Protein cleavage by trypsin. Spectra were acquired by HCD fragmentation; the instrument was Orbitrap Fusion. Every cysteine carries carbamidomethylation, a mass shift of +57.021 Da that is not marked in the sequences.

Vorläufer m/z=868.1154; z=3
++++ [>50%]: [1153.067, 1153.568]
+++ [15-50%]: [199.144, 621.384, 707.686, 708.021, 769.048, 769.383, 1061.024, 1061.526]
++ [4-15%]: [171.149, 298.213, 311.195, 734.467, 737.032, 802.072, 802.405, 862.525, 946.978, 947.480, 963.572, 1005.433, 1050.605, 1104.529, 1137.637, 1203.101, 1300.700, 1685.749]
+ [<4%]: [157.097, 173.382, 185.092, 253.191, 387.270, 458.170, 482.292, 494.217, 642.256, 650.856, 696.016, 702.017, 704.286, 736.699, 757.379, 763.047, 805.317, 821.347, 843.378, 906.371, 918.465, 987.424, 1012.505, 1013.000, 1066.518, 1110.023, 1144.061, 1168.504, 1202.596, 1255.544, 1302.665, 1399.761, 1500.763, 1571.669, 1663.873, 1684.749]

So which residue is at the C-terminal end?
R, arginine.

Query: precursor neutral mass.
Computed: 2601.324 Da. Method: (m/z − 1.00728) × 3.

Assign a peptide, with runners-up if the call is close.
1. VVVPSPMGGDYTVYSSTQIPHVLR, probability 99%

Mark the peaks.
y3 (387.270) | y5 (621.384) | y5^2+ (311.195) | y6 (734.467) | y7 (862.525) | y8 (963.572) | y9 (1050.605) | y10 (1137.637) | y11 (1300.700) | y11^2+ (650.856) | y12 (1399.761) | y14 (1663.873) | y16^2+ (918.465) | y17^2+ (946.978) | y18^2+ (1012.505) | y19^2+ (1061.024) | y21^2+ (1153.067) | y21^3+ (769.048) | y22^2+ (1202.596) | y22^3+ (802.072) | b2 (199.144) | b3 (298.213) | b5 (482.292) | y21-H2O^2+ (1144.061) | a2 (171.149) | internal PS-CO (157.097) | internal PS (185.092) | internal PMGGD (458.170) | y21^3+ isotope (769.383) | y22^3+ isotope (802.405) | y17^2+ isotope (947.480) | y18^2+ isotope (1013.000) | y19^2+ isotope (1061.526) | y21^2+ isotope (1153.568) | y22^2+ isotope (1203.101)